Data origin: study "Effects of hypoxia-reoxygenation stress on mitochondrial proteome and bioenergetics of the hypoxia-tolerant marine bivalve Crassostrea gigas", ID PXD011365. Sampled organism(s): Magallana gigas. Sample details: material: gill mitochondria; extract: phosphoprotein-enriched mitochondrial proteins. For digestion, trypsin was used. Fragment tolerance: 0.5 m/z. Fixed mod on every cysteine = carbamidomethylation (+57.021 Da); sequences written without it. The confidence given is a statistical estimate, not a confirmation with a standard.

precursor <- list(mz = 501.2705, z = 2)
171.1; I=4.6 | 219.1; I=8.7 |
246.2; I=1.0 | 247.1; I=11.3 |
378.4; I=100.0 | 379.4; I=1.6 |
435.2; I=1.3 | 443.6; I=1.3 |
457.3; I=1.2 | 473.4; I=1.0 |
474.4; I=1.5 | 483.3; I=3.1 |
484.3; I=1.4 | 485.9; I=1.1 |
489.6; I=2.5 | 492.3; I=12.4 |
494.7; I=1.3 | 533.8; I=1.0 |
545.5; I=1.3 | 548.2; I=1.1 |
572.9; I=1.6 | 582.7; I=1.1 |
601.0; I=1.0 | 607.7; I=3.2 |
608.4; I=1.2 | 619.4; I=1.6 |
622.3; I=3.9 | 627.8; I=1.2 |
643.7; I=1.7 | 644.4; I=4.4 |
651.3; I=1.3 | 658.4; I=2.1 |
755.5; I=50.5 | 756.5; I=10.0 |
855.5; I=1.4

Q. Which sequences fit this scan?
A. DMPIADLVK (firm, 99%)

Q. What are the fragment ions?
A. {"219.1": "a2", "247.1": "b2", "378.4": "y7^2", "492.3": "precursor-H2O^2", "658.4": "y6", "755.5": "y7"}

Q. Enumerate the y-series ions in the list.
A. y6 and y7.

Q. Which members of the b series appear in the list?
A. b2.